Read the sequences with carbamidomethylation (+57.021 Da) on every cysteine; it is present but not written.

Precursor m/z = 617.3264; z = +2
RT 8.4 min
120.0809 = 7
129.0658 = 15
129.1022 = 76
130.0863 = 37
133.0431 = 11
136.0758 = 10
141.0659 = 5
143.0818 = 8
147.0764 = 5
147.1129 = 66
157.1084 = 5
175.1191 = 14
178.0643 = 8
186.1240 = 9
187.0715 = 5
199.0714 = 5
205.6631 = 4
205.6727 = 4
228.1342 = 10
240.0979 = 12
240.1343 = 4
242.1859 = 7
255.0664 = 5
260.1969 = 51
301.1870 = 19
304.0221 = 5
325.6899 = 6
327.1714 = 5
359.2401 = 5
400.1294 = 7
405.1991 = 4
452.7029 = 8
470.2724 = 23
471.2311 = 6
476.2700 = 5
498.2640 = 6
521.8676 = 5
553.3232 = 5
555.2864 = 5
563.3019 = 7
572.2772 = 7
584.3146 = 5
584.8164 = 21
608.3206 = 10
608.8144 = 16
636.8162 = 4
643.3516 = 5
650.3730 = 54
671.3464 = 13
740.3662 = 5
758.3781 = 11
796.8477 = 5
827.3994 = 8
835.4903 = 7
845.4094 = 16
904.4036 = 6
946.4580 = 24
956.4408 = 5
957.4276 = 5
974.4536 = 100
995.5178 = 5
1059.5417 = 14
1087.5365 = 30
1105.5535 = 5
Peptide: RGQETVSSELK 99%
Molecular formula: C50H88N16O20 | Theoretical neutral mass: 1232.6361 Da | Mass error: +1.8 ppm | Explained intensity: 60% | Cleavages seen: 7 of 10 | Protein: Growth/differentiation factor 9 (GDF9, O60383) | Residues: 319-329 | Organism: Homo sapiens | Precursor neutral mass: 1232.638 Da | Order not shown by the fragments: R1-E4
Fragment matches: 974.4536 b9, 129.1022 y1-H2O, 147.1129 y1, 260.1969 y2, 130.0863 y1-NH3, 1087.5365 b10, 946.4580 a9, 608.8144 parent-NH3²⁺, 845.4094 b8, 1059.5417 a10, 671.3464 b6, 758.3781 b7, 608.3206 parent-H2O²⁺, 827.3994 b8-H2O, 242.1859 y2-H2O, 572.2772 b5, 563.3019 y5, 471.2311 b4, 957.4276 b9-NH3, 327.1714 b6-H2O²⁺, 956.4408 b9-H2O, 740.3662 b7-H2O, 643.3516 a6, 476.2700 y4

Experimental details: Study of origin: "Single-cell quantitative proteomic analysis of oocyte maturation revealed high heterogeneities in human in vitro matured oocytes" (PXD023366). The sample was sourced from Homo sapiens. Experimental condition: material: oocyte (single cell); time: germinal vesicle stage; treatment: none (immature). Proteolysis was carried out with trypsin. For these measurements the instrument was Q Exactive HF and fragmentation was done by HCD.